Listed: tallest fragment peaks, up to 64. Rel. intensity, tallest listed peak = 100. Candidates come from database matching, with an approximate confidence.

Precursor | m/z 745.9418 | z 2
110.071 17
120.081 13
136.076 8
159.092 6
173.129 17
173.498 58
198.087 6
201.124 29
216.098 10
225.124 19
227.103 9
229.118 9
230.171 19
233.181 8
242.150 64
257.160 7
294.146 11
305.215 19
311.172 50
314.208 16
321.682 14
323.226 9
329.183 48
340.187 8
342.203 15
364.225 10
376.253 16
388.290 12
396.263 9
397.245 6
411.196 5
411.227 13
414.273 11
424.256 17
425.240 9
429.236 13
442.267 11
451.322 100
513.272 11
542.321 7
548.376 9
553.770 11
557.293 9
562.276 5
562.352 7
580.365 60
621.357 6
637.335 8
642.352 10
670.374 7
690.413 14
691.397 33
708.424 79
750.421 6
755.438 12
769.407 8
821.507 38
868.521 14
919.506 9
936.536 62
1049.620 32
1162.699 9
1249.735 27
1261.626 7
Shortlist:
* IQSLLDIQEK[TMTpro] (secure)
PTMs: a TMTpro tag on K10; Formula: C60[13C]7H116N14[15N]2O21; Precursor error: +0.9 ppm; Cleavages seen: 8 of 9; Observed mass: 1489.869 Da; Residues whose order the peaks leave open: I1-Q2
Peaks accounted for:
m/z 451.322: y1
m/z 580.365: y2
m/z 708.424: y3
m/z 821.507: y4
m/z 936.536: y5
m/z 1049.620: y6
m/z 1162.699: y7
m/z 1249.735: y8
m/z 242.150: b2
m/z 329.183: b3
m/z 442.267: b4
m/z 670.374: b6
m/z 562.352: y2-H2O
m/z 690.413: y3-H2O
m/z 691.397: y3-NH3
m/z 919.506: y5-NH3
m/z 225.124: b2-NH3
m/z 311.172: b3-H2O
m/z 424.256: b4-H2O
m/z 425.240: b4-NH3
m/z 414.273: a4
m/z 173.129: int. SL-CO
m/z 198.087: int. QS-H2O
m/z 201.124: int. SL
m/z 216.098: int. QS
m/z 229.118: int. LD
m/z 314.208: int. SLL
m/z 342.203: int. LLD
m/z 429.236: int. SLLD
m/z 305.215: cleaved tag

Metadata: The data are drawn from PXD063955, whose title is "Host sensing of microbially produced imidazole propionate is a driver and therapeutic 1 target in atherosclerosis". In terms of species, the sample is from Mus musculus. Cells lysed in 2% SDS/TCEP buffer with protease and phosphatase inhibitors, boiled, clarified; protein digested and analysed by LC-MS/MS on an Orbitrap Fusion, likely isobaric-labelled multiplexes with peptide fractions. enzyme=trypsin. Spectra from Orbitrap Fusion, fragmentation method HCD.